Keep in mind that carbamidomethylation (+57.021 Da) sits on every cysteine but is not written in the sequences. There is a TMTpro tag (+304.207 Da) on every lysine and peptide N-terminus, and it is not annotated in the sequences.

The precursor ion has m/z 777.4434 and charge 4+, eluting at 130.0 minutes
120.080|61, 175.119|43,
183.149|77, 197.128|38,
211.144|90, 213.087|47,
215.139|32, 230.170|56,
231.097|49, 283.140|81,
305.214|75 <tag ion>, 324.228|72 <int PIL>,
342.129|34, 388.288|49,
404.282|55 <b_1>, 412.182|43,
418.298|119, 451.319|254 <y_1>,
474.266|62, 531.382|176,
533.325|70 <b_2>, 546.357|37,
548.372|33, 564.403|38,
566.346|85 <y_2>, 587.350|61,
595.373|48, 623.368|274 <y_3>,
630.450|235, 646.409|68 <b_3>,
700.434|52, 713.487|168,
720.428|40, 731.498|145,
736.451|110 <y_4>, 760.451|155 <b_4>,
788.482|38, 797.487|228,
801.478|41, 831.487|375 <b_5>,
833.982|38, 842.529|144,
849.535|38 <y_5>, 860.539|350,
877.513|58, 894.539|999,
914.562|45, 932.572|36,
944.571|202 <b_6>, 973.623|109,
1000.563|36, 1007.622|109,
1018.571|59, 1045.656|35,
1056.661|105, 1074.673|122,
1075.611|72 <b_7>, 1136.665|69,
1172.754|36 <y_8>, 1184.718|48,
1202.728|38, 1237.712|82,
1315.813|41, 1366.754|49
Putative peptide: VELNALMTDETISNVPILILGN[Deamidated]K (prob. 0.99)
Formula: C126[13C]14H238N28[15N]4O43S; Monoisotopic mass: 3105.7492 Da; Explained intensity: 29%; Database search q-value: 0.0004; Protein match: Small COPII coat GTPase SAR1A (Sar1a, P36536); Neutral mass: 3105.744 Da; Residues the ladder does not order: T8-V15, P16-L18

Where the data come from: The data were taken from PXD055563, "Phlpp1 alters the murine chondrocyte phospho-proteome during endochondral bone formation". Organism of origin: Mus musculus. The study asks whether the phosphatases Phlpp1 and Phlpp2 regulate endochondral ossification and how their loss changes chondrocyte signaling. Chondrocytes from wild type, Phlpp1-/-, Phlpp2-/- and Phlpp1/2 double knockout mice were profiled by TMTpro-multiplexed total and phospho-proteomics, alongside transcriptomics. Recorded for this sample: material: chondrocytes; extract: total protein (unenriched); fraction: 10. Digestion was done with trypsin. Run on Orbitrap Fusion Lumos.